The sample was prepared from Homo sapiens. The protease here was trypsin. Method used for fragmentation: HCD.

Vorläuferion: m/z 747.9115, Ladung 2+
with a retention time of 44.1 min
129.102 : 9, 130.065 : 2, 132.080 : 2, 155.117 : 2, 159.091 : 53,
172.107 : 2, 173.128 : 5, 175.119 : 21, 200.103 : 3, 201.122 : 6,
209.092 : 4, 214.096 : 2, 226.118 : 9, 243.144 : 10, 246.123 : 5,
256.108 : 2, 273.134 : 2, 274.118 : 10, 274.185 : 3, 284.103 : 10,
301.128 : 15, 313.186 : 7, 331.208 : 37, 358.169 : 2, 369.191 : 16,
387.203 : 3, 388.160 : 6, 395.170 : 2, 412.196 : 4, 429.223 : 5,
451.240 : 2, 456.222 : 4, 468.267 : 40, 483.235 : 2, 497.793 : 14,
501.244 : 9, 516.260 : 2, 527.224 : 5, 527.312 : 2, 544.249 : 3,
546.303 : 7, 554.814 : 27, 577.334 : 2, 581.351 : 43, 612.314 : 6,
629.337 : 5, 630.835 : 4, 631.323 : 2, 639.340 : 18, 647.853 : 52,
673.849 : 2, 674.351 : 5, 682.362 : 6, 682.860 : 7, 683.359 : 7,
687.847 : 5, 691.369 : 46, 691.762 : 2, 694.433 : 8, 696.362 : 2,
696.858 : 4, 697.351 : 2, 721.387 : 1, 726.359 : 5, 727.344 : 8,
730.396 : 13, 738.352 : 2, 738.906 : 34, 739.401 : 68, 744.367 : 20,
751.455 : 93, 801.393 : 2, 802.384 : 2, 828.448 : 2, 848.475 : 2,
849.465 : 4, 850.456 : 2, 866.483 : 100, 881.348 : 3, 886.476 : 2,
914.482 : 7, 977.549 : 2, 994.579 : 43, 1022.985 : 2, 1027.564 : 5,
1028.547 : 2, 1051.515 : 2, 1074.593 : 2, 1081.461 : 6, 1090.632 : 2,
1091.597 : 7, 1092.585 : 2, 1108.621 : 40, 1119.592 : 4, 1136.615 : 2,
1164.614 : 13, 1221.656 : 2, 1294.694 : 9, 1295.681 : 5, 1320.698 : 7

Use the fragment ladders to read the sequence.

For the precursor at m/z 747.9115 in charge state 2+, the neutral mass is 1493.808 Da.

The y series is read from the C-terminus and starts from water plus a proton (19.018):
y1 175.119: +156.101 = R
y2 274.185: +99.066 = V
y3 331.208: +57.023 = G
y4 468.267: +137.059 = H
y5 581.351: +113.084 = L/I
y6 694.433: +113.082 = L/I
y7 751.455: +57.022 = G
y8 866.483: +115.028 = D
y9 994.579: +128.096 = K
y10 1108.621: +114.042 = N
y11 1294.694: +186.073 = W
Remaining mass between the last y ion and MH+: 200.12 = a gap that could be L/I + S, or T + V

b series, reading in from the N-terminus, initial value a proton (1.007):
b2 201.122: +200.115 = a gap that could be L/I + S, or T + V
b3 387.203: +186.081 = W
b4 501.244: +114.041 = N
b5 629.337: +128.093 = K
b6 744.367: +115.030 = D
b7 801.393: +57.026 = G
b9 1027.564: +226.171 = possibly L/I + L/I
b10 1164.614: +137.050 = H
b(n) 1320.698: +156.084 = a gap that could be R, or G + V
From the final b ion to the full peptide (MH+, water subtracted): 156.11 = R

Partial sequence: (200.115 Da)WNKDGLLHGVR. Any L could be I.

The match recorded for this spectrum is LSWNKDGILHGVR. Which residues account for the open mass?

Gap 200.115 -> LS (200.116)
Whole peptide: calculated 1493.810 Da, measured 1493.808.

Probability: 99%
Annotation:
175.119: y1
274.185: y2
331.208: y3
468.267: y4
581.351: y5
694.433: y6
751.455: y7
866.483: y8
994.579: y9
497.793: y9^2
1108.621: y10
554.814: y10^2
1294.694: y11
647.853: y11^2
691.369: y12^2
201.122: b2
387.203: b3
501.244: b4
629.337: b5
744.367: b6
801.393: b7
1027.564: b9
1164.614: b10
1320.698: b12
451.240: y4-NH3
848.475: y8-H2O
977.549: y9-NH3
1091.597: y10-NH3
546.303: y10-NH3^2
639.340: y11-NH3^2
682.362: y12-H2O^2
682.860: y12-NH3^2
369.191: b3-H2O
483.235: b4-H2O
612.314: b5-NH3
726.359: b6-H2O
727.344: b6-NH3
173.128: a2
1136.615: a10
738.906: parent-H2O^2
739.401: parent-NH3^2
243.144: NK internal
246.123: SW-CO internal
256.108: SW-H2O internal
273.134: WN-CO internal
274.118: SW internal
301.128: WN internal
358.169: NKD internal
388.160: SWN internal
429.223: WNK internal
544.249: WNKD internal
159.091: imm(W)
683.359: y12-NH3^2 13C